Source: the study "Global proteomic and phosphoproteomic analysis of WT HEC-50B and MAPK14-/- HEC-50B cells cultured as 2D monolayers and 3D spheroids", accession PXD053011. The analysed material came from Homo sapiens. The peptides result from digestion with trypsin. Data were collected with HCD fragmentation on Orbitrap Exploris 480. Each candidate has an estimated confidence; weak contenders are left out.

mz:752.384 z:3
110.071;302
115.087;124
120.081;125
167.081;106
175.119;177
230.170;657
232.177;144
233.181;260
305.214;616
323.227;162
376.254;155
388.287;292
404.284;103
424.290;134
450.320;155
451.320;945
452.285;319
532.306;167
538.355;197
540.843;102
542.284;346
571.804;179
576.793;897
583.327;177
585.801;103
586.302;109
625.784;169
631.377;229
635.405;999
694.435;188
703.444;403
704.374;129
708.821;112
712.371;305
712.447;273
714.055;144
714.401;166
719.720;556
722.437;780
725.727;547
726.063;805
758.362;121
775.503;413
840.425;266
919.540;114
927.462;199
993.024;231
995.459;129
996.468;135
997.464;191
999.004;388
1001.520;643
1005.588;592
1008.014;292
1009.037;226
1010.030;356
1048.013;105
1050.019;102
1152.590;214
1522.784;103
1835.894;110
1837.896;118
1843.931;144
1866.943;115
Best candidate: [TMTpro]-FMEQSRS[Phospho]PSVSPSK[TMTpro], 99%
Molecular formula: C82[13C]14H158N21[15N]4O32PS
Monoisotopic mass: 2254.1314 Da
Explained intensity: 45%
Bond coverage: 11 of 13
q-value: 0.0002
Source protein: Syndetin (VPS50, Q96JG6)
Location: 488-501
Protein's organism: Homo sapiens
Neutral mass: 2254.130 Da
Residues the ladder does not order: P8-V10
Marked peaks:
- Imm-F, 120.08
- whole tag, 305.21
- a1, 424.29
- y1, 451.32
- b1, 452.29
- y2, 538.36
- b6^2, 542.28
- b7-H3PO4^2, 576.79
- b2, 583.33
- b7^2, 625.78
- y3, 635.41
- b9-H2O^2, 708.82
- b3, 712.37
- prec-H3PO4^3, 719.72
- y4, 722.44
- b10-H2O^2, 758.36
- b4, 840.43
- b5, 927.46
- y7, 1005.59
- b7-H3PO4, 1152.59
- b11-H3PO4, 1522.78